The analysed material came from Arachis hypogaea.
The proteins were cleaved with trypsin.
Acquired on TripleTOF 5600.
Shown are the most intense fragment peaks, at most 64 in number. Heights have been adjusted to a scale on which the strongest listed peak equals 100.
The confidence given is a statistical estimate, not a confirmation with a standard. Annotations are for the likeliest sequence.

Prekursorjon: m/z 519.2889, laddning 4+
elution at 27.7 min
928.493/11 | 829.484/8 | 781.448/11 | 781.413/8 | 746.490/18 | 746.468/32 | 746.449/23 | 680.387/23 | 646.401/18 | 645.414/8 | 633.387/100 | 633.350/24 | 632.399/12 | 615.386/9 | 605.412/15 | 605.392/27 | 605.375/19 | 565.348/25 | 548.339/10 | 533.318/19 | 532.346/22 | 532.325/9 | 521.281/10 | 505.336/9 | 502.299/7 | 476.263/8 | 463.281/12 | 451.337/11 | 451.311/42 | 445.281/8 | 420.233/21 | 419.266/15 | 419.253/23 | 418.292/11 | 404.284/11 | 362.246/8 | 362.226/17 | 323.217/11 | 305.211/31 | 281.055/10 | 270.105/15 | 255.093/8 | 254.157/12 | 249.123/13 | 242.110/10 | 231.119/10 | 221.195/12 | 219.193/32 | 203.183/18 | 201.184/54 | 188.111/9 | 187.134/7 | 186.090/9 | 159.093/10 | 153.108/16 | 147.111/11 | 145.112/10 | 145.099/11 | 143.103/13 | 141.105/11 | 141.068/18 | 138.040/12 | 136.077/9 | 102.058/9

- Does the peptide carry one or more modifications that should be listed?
  Yes. To report: an iTRAQ 8-plex tag on the N-terminus and an iTRAQ 8-plex tag on K14.

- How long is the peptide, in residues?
  14 residues in total.

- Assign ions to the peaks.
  [(305.21, "tag ion"), (451.31, "y(1)"), (463.28, "b(2)"), (548.34, "y(2)-NH3"), (605.39, "a(4)"), (633.39, "b(4)"), (680.39, "y(3)"), (746.47, "b(5)"), (928.49, "y(5)")]

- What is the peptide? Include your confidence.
  [+304.2054]-GTGLILGTEFTDNK[+304.2054]
Match probability: 99%

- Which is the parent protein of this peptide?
  Uncharacterized protein (Ahy_B03g067675, A0A445A7Q0), residues 499 to 512; the same sequence is also encoded elsewhere (other genes: 1).